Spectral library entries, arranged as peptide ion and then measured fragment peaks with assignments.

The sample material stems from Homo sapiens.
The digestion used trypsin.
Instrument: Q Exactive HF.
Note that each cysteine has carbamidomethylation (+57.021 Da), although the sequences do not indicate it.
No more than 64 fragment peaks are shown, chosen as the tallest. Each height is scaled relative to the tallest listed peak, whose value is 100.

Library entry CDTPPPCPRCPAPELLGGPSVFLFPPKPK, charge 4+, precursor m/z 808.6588
m/z=110.07, I=12
m/z=120.08, I=51 imm F
m/z=129.10, I=16 y1-H2O
m/z=136.08, I=15
m/z=143.12, I=16 int(LG-CO)
m/z=147.11, I=12 y1
m/z=167.08, I=13
m/z=171.11, I=10 int(LG)
m/z=175.12, I=10
m/z=200.14, I=10
m/z=226.12, I=8
m/z=226.16, I=12 y2-H2O
m/z=227.10, I=24 int(PE)
m/z=228.14, I=8 int(LGG)
m/z=244.17, I=21 y2
m/z=281.12, I=9
m/z=288.20, I=21
m/z=323.21, I=34 int(PPK)
m/z=340.19, I=20 int(PEL)
m/z=355.14, I=10 int(PPC)
m/z=356.14, I=18
m/z=383.16, I=9
m/z=444.18, I=11
m/z=469.32, I=10 y4
m/z=566.37, I=100 y5
m/z=575.74, I=16
m/z=607.25, I=13
m/z=621.24, I=36 b10++
m/z=621.76, I=16
m/z=622.24, I=10
m/z=669.38, I=9
m/z=696.28, I=9 b12-H2O++
m/z=705.29, I=59 b12++
m/z=706.79, I=10
m/z=713.44, I=31 y6
m/z=796.34, I=21
m/z=800.42, I=23
m/z=818.34, I=46 b14++
m/z=826.52, I=12 y7
m/z=862.41, I=10
m/z=874.88, I=25 b15++
m/z=887.35, I=36
m/z=912.02, I=8 y17++
m/z=912.53, I=12 y17++ isotope
m/z=931.01, I=12
m/z=931.51, I=27
m/z=932.46, I=13
m/z=958.52, I=12
m/z=959.93, I=12 b17++
m/z=973.59, I=39 y8
m/z=988.45, I=23 b18++
m/z=996.57, I=10
m/z=1071.99, I=13
m/z=1105.60, I=17
m/z=1241.46, I=9
m/z=1256.75, I=15 y11
m/z=1262.67, I=27
m/z=1313.77, I=9 y12
m/z=1314.75, I=8
m/z=1335.75, I=10
m/z=1336.75, I=19
m/z=1370.78, I=28 y13
m/z=1390.73, I=14
m/z=1409.59, I=10 b12
Match confidence: near certain, 99%